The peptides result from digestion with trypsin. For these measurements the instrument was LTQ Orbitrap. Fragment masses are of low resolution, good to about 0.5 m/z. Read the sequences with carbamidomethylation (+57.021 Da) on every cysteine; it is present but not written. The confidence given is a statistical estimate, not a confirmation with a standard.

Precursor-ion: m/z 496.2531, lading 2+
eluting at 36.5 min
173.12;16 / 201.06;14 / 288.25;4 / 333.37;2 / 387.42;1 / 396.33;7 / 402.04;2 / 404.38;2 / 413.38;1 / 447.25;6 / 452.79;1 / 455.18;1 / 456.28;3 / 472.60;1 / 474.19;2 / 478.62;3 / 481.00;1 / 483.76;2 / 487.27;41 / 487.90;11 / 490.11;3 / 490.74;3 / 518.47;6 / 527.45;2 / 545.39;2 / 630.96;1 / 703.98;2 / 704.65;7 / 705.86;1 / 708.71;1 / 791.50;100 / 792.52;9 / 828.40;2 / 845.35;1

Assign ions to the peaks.
a2 (173.12), b2 (201.06), b3 (288.25), y6^2 (396.33), y3 (447.25), precursor-18^2 (487.27), b5-18 (527.45), y5 (704.65), y6 (791.50), y6+i (792.52)

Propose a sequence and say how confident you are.
LSSAWNWK
Confidence in the match: good
Next best: LSSWANWK (speculative)
The peaks leave doubt about the order of one residue pair.

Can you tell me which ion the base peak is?
m/z 791.50 is y6: the last 6 residues (SAWNWK), charge 1+.

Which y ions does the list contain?
y3, y5 and y6.

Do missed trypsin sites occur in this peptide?
No missed cleavages.